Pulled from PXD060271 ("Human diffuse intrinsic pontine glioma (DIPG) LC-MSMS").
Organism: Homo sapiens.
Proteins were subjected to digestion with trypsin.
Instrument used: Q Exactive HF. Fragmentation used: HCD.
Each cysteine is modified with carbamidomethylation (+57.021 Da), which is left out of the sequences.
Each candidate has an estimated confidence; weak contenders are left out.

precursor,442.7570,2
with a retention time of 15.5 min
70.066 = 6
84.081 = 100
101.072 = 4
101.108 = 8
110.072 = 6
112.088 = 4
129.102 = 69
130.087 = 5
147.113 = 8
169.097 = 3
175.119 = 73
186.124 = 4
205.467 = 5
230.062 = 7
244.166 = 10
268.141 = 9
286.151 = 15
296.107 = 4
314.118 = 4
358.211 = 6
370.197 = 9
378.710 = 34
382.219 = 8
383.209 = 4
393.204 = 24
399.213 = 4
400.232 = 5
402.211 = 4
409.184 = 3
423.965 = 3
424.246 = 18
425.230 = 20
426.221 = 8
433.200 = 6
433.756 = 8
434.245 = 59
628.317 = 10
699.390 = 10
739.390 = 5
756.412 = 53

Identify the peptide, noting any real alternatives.
KGGQRPGGK
Probability correct: 98%

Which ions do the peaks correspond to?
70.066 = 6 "imm. P"
84.081 = 100 "imm. K-NH3"
101.072 = 4 "imm. Q"
101.108 = 8 "a(1)"
110.072 = 6 "unassigned"
112.088 = 4 "imm. R-NH3"
129.102 = 69 "y(1)-H2O"
130.087 = 5 "y(1)-NH3"
147.113 = 8 "y(1)"
169.097 = 3 "b(2)-NH3"
175.119 = 73 "unassigned"
186.124 = 4 "b(2)"
205.467 = 5 "unassigned"
230.062 = 7 "unassigned"
244.166 = 10 "unassigned"
268.141 = 9 "unassigned"
286.151 = 15 "unassigned"
296.107 = 4 "unassigned"
314.118 = 4 "unassigned"
358.211 = 6 "y(4)"
370.197 = 9 "y(8)-NH3(2+)"
378.710 = 34 "y(8)(2+)"
382.219 = 8 "int QRP"
383.209 = 4 "unassigned"
393.204 = 24 "unassigned"
399.213 = 4 "int GGQR"
400.232 = 5 "unassigned"
402.211 = 4 "unassigned"
409.184 = 3 "unassigned"
423.965 = 3 "unassigned"
424.246 = 18 "unassigned"
425.230 = 20 "unassigned"
426.221 = 8 "unassigned"
433.200 = 6 "unassigned"
433.756 = 8 "precursor-H2O(2+)"
434.245 = 59 "precursor-NH3(2+)"
628.317 = 10 "unassigned"
699.390 = 10 "y(7)"
739.390 = 5 "y(8)-NH3"
756.412 = 53 "y(8)"

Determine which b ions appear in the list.
b2.

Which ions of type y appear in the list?
y1, y4, y7 and y8.

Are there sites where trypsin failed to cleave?
1 left uncut: after K1.

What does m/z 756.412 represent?
The peak at m/z 756.412 is the ion y(8), which here means the last 8 residues (GGQRPGGK), charge 1+.